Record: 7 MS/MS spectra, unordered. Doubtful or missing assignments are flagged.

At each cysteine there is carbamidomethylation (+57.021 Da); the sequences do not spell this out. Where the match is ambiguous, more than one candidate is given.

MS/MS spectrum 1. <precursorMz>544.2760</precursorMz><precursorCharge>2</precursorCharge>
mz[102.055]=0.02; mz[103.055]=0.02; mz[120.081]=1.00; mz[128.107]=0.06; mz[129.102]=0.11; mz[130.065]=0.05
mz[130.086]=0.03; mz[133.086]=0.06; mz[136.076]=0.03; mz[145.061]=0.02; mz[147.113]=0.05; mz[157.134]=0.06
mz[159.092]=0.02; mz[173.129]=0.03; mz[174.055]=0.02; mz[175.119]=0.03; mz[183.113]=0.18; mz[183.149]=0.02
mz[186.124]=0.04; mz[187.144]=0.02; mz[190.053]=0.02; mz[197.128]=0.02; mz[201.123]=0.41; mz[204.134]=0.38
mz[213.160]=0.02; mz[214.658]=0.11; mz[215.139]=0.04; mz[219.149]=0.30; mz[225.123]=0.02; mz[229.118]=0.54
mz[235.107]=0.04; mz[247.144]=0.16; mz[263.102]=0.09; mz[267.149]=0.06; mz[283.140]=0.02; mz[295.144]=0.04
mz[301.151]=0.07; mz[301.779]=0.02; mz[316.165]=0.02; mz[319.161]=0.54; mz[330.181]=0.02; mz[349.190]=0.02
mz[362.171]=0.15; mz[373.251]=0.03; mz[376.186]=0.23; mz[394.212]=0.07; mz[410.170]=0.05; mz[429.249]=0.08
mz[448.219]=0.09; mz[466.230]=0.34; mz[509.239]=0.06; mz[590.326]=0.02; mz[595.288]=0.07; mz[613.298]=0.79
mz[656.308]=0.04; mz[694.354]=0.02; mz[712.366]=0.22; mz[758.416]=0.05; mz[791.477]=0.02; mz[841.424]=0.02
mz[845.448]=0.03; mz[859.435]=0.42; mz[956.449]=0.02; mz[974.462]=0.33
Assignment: IDFVFFN[Deamidated]GK (0.99)
Bond coverage: 8 of 8
Fragment annotation: 147.113 y1+ | 204.134 y2+ | 319.161 y3+ | 466.230 y4+ | 613.298 y5+ | 712.366 y6+ | 859.435 y7+ | 974.462 y8+ | 229.118 b2+ | 376.186 b3+ | 129.102 y1-H2O+ | 130.086 y1-NH3+ | 186.124 y2-H2O+ | 301.151 y3-H2O+ | 448.219 y4-H2O+ | 956.449 y8-H2O+ | 201.123 a2+ | 219.149 internal FV-CO | 235.107 internal DF-CO | 247.144 internal FV | 263.102 internal DF | 267.149 internal FF-CO | 295.144 internal FF | 362.171 internal DFV | 394.212 internal FVF | 410.170 internal FFN[Deamidated] | 509.239 internal DFVF | 120.081 immonium F

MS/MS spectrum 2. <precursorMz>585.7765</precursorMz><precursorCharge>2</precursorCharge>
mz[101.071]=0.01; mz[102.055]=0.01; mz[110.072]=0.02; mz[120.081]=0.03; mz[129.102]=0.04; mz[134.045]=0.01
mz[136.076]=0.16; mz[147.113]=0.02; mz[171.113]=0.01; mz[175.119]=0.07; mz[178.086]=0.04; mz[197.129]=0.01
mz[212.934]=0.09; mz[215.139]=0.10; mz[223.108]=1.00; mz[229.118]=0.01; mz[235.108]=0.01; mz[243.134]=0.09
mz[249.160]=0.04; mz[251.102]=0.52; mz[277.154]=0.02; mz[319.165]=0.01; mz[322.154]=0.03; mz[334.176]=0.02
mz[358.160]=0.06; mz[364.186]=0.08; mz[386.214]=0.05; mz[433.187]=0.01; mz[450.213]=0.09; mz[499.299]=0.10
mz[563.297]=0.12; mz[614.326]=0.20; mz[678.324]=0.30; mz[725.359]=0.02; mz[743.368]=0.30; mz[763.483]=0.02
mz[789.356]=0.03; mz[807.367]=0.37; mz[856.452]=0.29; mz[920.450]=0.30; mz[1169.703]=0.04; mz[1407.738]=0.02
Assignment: SYLEDIQM[Oxidation]R (0.99)
Bond coverage: 7 of 8
Termini: one end was not made by the enzyme
Fragment annotation: 175.119 y1+ | 322.154 y2+ | 450.213 y3+ | 563.297 y4+ | 678.324 y5+ | 807.367 y6+ | 920.450 y7+ | 251.102 b2+ | 364.186 b3+ | 386.214 y3-CH4SO+ | 433.187 y3-NH3+ | 499.299 y4-CH4SO+ | 614.326 y5-CH4SO+ | 743.368 y6-CH4SO+ | 789.356 y6-H2O+ | 856.452 y7-CH4SO+ | 223.108 a2+ | 215.139 internal LE-CO | 229.118 internal DI | 243.134 internal LE | 249.160 internal YL-CO | 277.154 internal YL | 358.160 internal LED | 101.071 immonium Q | 102.055 immonium E | 136.076 immonium Y

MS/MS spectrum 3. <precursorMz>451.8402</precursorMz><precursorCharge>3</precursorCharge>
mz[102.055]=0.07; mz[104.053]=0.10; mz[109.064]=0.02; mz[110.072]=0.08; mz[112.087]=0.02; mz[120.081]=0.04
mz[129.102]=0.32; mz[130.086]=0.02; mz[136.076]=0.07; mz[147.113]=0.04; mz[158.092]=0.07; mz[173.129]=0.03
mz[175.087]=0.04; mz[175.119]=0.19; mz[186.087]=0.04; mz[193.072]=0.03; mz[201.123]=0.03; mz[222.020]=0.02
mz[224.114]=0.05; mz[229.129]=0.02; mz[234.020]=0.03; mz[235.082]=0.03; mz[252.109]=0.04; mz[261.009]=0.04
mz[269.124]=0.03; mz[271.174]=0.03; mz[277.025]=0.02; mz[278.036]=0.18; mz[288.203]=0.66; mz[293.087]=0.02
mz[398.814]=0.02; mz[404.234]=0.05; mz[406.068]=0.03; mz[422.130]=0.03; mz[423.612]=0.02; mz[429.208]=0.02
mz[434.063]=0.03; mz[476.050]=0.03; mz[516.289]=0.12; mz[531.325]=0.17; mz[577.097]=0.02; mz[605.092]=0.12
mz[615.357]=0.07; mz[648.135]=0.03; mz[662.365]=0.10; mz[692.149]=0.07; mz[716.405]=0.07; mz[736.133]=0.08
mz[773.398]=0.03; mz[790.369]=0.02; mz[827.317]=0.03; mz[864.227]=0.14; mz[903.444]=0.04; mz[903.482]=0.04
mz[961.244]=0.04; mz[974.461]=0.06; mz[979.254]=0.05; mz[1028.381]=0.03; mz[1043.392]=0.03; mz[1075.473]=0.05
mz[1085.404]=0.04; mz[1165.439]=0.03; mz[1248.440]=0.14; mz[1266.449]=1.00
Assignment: NHEEEMKDLR plus an iron(III) ion in place of three protons (+52.911 Da), site not determined (0.90)
Source protein: Keratin, type I cytoskeletal 10 (KRT10, P13645)
Location: 286-295
Fragment annotation: 175.119 y1+ | 288.203 y2+ | 531.325 y4+ | 662.365 y5+ | 252.109 b2+ | 434.063 b3+ | 692.149 b5+ | 158.092 y1-NH3+ | 271.174 y2-NH3+ | 773.398 y6-H2O+ | 235.082 b2-NH3+ | 224.114 a2+ | 406.068 a3+ | 102.055 immonium E | 104.053 immonium M | 110.072 immonium H | 112.087 immonium R-NH3

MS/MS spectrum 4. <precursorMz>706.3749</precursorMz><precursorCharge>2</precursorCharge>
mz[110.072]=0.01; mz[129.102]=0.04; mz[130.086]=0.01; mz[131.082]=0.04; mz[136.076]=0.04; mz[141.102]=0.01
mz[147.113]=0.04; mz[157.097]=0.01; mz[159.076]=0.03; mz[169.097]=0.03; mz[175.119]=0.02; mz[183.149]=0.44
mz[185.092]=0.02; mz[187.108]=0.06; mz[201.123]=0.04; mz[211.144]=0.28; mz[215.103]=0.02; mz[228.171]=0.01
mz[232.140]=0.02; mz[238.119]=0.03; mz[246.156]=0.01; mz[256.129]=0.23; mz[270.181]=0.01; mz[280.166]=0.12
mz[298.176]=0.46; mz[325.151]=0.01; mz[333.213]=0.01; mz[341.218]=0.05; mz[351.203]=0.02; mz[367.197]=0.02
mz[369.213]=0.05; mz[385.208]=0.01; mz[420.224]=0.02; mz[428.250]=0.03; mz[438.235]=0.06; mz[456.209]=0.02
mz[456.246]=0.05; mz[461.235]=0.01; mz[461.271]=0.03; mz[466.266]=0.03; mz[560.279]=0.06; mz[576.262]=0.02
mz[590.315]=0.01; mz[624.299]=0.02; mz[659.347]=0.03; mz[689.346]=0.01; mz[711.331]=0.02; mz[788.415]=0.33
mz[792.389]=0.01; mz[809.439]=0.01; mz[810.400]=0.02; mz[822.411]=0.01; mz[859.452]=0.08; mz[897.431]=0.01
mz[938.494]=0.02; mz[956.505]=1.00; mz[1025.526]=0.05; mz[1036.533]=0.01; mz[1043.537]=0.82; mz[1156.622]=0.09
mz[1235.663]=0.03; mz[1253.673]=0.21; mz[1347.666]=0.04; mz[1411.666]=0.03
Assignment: SAPISPAPTEQSVK (0.75)
Fragment annotation: 147.113 y1+ | 333.213 y3+ | 461.271 y4+ | 590.315 y5+ | 788.415 y7+ | 859.452 y8+ | 956.505 y9+ | 1043.537 y10+ | 1156.622 y11+ | 1253.673 y12+ | 159.076 b2+ | 256.129 b3+ | 369.213 b4+ | 456.246 b5+ | 129.102 y1-H2O+ | 130.086 y1-NH3+ | 228.171 y2-H2O+ | 938.494 y9-H2O+ | 1025.526 y10-H2O+ | 1235.663 y12-H2O+ | 238.119 b3-H2O+ | 351.203 b4-H2O+ | 438.235 b5-H2O+ | 131.082 a2+ | 341.218 a4+ | 428.250 a5+ | 141.102 internal AP-CO | 157.097 internal SP-CO | 169.097 internal AP | 183.149 internal PI-CO | 185.092 internal SP | 187.108 internal SV | 201.123 internal IS | 211.144 internal PI | 280.166 internal PIS-H2O | 298.176 internal PIS | 367.197 internal PAPT | 456.209 internal PTEQ | 466.266 internal PISPA | 624.299 internal PAPTEQ

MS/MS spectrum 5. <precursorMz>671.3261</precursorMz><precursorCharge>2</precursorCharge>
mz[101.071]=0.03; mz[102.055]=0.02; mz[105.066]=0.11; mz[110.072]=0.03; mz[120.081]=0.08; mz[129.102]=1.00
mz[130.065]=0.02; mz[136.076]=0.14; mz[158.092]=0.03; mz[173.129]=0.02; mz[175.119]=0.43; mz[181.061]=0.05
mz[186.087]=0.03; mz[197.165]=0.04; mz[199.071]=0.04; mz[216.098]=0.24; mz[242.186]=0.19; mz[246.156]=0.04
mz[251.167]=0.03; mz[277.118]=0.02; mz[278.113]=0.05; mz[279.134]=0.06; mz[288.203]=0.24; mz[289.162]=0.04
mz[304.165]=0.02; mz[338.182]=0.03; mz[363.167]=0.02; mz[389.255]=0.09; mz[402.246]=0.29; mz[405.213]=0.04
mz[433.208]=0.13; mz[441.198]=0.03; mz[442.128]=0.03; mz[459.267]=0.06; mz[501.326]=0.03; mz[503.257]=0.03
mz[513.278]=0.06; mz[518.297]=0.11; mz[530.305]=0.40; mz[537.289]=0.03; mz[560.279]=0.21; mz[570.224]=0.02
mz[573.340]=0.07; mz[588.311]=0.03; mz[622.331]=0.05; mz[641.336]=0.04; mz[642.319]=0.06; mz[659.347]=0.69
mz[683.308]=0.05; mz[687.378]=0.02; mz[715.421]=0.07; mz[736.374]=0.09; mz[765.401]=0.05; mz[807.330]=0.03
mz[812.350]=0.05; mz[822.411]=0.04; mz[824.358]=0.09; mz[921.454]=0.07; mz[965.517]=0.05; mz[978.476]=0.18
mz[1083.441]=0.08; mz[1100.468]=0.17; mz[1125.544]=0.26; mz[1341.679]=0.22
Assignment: SQFGGQNYGLNR isolated at M+1 (0.90)
Bond coverage: 9 of 11
Fragment annotation: 175.119 y1+ | 289.162 y2+ | 402.246 y3+ | 459.267 y4+ | 622.331 y5+ | 736.374 y6+ | 921.454 y8+ | 978.476 y9+ | 1125.544 y10+ | 216.098 b2+ | 363.167 b3+ | 158.092 y1-NH3+ | 199.071 b2-NH3+ | 101.071 immonium Q | 120.081 immonium F | 136.076 immonium Y

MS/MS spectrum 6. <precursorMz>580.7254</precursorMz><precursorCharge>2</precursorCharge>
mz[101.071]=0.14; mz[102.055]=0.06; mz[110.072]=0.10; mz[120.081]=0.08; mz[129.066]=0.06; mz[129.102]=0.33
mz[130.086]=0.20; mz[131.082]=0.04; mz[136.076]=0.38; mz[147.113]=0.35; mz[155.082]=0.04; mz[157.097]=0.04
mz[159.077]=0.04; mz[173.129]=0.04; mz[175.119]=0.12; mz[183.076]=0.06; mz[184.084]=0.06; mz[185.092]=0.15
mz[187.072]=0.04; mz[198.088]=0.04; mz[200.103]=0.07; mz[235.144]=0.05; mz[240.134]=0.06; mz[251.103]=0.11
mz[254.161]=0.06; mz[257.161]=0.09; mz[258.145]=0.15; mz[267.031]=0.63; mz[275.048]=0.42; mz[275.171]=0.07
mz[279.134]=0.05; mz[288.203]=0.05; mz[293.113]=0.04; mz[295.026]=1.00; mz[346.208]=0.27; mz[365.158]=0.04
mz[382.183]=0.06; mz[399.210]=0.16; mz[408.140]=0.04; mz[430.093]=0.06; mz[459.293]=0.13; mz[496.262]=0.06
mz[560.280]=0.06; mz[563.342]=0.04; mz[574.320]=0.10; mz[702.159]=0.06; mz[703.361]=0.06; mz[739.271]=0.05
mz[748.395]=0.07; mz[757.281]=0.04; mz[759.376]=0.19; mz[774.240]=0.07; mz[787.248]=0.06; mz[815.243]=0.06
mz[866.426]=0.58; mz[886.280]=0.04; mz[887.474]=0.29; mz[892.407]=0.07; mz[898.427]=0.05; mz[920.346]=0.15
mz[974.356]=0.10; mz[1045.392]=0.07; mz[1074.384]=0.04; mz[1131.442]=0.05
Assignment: KEEDM[Oxidation]LAQK + an iron(III) ion in place of three protons (+52.911 Da) (site open) (0.90)
Fragment annotation: 147.113 y1+ | 275.171 y2+ | 346.208 y3+ | 459.293 y4+ | 258.145 b2+ | 702.159 b5+ | 815.243 b6+ | 886.280 b7+ | 129.102 y1-H2O+ | 130.086 y1-NH3+ | 257.161 y2-H2O+ | 240.134 b2-H2O+ | 787.248 a6+ | 101.071 immonium Q | 102.055 immonium E

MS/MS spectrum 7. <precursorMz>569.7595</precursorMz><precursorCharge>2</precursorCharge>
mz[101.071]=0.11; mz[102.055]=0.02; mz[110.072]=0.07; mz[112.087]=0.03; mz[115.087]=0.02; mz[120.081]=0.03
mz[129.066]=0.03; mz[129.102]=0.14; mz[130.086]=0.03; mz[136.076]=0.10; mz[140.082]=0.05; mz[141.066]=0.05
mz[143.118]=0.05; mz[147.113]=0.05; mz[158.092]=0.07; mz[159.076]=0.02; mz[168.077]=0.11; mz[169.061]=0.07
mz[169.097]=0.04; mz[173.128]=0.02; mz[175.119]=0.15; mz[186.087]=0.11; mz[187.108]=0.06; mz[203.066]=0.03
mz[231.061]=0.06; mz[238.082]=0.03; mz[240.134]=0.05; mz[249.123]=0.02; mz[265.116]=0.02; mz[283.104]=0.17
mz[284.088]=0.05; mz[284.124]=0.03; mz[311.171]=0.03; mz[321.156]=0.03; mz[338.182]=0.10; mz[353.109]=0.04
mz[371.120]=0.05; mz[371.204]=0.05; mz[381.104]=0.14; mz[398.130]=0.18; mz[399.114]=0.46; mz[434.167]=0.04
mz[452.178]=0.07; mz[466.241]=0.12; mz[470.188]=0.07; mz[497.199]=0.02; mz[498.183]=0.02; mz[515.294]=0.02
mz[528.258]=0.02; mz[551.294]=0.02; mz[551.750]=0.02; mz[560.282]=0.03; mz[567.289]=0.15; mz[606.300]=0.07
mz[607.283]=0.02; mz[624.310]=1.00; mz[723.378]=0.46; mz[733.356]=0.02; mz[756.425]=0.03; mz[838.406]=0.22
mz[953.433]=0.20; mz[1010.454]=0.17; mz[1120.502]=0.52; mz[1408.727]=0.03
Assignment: QGN[Deamidated]DVGTQYR (0.99)
Bond coverage: 9 of 9
Fragment annotation: 175.119 y1+ | 338.182 y2+ | 466.241 y3+ | 567.289 y4+ | 624.310 y5+ | 723.378 y6+ | 838.406 y7+ | 953.433 y8+ | 1010.454 y9+ | 186.087 b2+ | 321.156 y2-NH3+ | 606.300 y5-H2O+ | 607.283 y5-NH3+ | 168.077 b2-H2O+ | 169.061 b2-NH3+ | 283.104 b3-H2O+ | 284.088 b3-NH3+ | 398.130 b4-H2O+ | 399.114 b4-NH3+ | 497.199 b5-H2O+ | 498.183 b5-NH3+ | 101.071 a1+ | 158.092 a2+ | 141.066 internal GT-H2O | 159.076 internal GT | 203.066 internal N[Deamidated]D-CO | 231.061 internal N[Deamidated]D | 112.087 immonium R-NH3 | 136.076 immonium Y

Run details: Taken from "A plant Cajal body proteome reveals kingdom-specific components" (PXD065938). Biological source: Nicotiana benthamiana. Protease: trypsin. Processing: isotope clusters collapsed and converted to charge 1; other peaks left as measured.